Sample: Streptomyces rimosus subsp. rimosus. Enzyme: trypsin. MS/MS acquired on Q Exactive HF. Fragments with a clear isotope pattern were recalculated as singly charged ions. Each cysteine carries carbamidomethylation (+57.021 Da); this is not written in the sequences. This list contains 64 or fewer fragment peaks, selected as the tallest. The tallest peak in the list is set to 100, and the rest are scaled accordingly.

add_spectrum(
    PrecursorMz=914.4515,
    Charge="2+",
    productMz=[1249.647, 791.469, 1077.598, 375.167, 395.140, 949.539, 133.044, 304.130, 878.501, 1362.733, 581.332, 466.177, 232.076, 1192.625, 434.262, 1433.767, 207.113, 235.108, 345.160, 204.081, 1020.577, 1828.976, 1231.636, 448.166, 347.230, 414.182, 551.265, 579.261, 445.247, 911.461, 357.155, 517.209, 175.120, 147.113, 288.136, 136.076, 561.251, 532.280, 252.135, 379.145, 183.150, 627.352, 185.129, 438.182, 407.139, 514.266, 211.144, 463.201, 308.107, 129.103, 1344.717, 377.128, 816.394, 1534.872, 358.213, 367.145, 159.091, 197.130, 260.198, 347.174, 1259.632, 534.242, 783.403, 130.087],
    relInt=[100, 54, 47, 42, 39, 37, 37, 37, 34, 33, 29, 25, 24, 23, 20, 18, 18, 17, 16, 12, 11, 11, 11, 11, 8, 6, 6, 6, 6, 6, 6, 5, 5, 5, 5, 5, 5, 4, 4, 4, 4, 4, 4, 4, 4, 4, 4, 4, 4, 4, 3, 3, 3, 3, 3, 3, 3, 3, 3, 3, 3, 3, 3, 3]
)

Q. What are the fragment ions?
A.
147.11	y1
260.20	y2
347.23	y3
434.26	y4
581.33	y5
791.47	y7
878.50	y8
949.54	y9
1020.58	y10
1077.60	y11
1192.63	y12
1249.65	y13
1362.73	y14
1433.77	y15
235.11	b2
395.14	b3
466.18	b4
579.26	b5
129.10	y1-18
130.09	y1-17
1231.64	y13-18
1344.72	y14-18
377.13	b3-18
448.17	b4-18
561.25	b5-18
207.11	a2
367.15	a3
438.18	a4
551.27	a5
183.15	internal PI-28
185.13	internal AL
204.08	internal CA-28
211.14	internal PI
232.08	internal CA
308.11	internal FC
345.16	internal CAL
358.21	internal PIF
379.15	internal FCA
445.25	internal SPIF
532.28	internal PIFSS
133.04	imm. C(cam)

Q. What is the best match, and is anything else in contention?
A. SFCALGDGAASPIFSSLK
P(correct): 99%

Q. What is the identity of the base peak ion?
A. That peak, m/z 1249.647, is y13: the last 13 residues (GDGAASPIFSSLK), charge 1+.

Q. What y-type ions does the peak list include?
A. y1, y2, y3, y4, y5, y7, y8, y9, y10, y11, y12, y13, y14 and y15.

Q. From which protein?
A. NADH-quinone oxidoreductase subunit F (nqo4, A0ABY3Z4B7), residues 398 to 415.